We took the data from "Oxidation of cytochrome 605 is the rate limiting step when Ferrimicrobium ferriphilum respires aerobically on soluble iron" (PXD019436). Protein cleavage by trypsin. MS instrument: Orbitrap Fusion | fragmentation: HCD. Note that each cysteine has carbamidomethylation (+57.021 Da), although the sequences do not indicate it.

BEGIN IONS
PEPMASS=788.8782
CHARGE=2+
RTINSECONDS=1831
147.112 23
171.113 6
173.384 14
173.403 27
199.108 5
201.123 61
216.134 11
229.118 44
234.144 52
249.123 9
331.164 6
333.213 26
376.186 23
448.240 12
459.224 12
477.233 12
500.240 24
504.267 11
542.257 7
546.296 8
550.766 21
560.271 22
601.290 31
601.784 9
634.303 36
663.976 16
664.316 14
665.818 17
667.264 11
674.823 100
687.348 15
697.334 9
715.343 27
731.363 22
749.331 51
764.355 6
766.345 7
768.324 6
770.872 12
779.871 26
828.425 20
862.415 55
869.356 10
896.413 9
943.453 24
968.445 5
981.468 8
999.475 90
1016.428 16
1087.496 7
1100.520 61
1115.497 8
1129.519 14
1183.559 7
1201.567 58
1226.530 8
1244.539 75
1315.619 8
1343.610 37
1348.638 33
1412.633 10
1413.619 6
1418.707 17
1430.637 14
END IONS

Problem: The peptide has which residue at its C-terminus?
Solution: It is lysine (K).

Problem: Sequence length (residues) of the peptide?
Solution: Peptide length = 14 residues.

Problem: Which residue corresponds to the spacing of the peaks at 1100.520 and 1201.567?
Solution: They sit 101.047 apart, and that matches threonine (T) (residue mass 101.048).

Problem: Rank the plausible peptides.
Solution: DIFTTHLDGQ[+0.9840]DVSK (0.98)

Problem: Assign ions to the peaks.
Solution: 147.112 (y(1)+) | 201.123 (a(2)+) | 216.134 (y(2)-H2O+) | 229.118 (b(2)+) | 234.144 (y(2)+) | 249.123 (int FT) | 333.213 (y(3)+) | 376.186 (b(3)+) | 448.240 (y(4)+) | 459.224 (b(4)-H2O+) | 477.233 (b(4)+) | 500.240 (y(9)++) | 550.766 (y(10)++) | 560.271 (b(5)-H2O+) | 601.290 (y(11)++) | 634.303 (y(6)+) | 665.818 (y(12)-H2O++) | 674.823 (y(12)++) | 687.348 (a(6)+) | 697.334 (b(6)-H2O+) | 715.343 (b(6)+) | 731.363 (y(13)++) | 749.331 (y(7)+) | 779.871 (p-H2O++) | 828.425 (b(7)+) | 862.415 (y(8)+) | 943.453 (b(8)+) | 981.468 (y(9)-H2O+) | 999.475 (y(9)+) | 1100.520 (y(10)+) | 1129.519 (b(10)+) | 1183.559 (y(11)-H2O+) | 1201.567 (y(11)+) | 1226.530 (b(11)-H2O+) | 1244.539 (b(11)+) | 1315.619 (a(12)+) | 1343.610 (b(12)+) | 1348.638 (y(12)+) | 1412.633 (b(13)-H2O+) | 1413.619 (b(13)-NH3+) | 1430.637 (b(13)+)